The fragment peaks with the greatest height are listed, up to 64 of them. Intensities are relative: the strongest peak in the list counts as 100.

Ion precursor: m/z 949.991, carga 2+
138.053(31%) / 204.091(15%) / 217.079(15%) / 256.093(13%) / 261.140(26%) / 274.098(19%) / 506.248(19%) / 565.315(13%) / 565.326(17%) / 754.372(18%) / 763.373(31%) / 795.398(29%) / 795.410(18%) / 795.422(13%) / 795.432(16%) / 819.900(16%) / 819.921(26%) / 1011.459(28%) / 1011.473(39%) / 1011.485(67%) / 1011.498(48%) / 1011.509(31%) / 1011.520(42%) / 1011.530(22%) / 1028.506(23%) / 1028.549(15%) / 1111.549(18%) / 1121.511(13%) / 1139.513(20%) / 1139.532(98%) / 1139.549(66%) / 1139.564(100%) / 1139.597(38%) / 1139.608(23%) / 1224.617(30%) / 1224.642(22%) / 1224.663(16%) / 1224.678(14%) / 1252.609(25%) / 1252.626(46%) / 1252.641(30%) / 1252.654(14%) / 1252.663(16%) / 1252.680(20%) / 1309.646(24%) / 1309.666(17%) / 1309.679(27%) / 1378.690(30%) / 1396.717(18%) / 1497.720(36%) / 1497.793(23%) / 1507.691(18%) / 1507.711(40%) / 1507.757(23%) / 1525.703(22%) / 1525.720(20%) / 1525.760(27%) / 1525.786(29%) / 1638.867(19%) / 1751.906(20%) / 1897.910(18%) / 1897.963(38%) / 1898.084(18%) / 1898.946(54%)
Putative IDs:
* SHRIATETDQIGSEIIE (99%)
Intensity explained: 35%; Bonds covered: 10 of 16; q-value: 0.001; Species: Homo sapiens; Neutral mass: 1897.967 Da
Peaks accounted for: y(2) = 261.140, b(9) 2+ = 506.248, b(5) = 565.326, b(14)-H2O 2+ = 754.372, b(14) 2+ = 763.373, b(7) = 795.410, b(15) 2+ = 819.900, b(9) = 1011.485, a(10) = 1111.549, b(10)-H2O = 1121.511, b(10) = 1139.549, a(11) = 1224.642, b(11) = 1252.626, b(12) = 1309.646, b(13)-H2O = 1378.690, b(13) = 1396.717, a(14) = 1497.720, b(14)-H2O = 1507.711, b(14) = 1525.720, b(16) = 1751.906, precursor = 1898.946

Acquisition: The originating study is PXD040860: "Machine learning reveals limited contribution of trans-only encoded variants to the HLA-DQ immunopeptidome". Source species: Homo sapiens. Recorded for this sample: run type: fraction series; strain: IHW09060; material: HLA-homozygous B lymphoblastoid cells; medium: RPMI with 15% fetal bovine serum and sodium pyruvate; extract: HLA-DQ-bound peptides (SPVL3 antibody affinity eluate); fraction: RP-HPLC fraction 20. Measurement was carried out with no protease digestion. Spectra were acquired on TripleTOF 5600.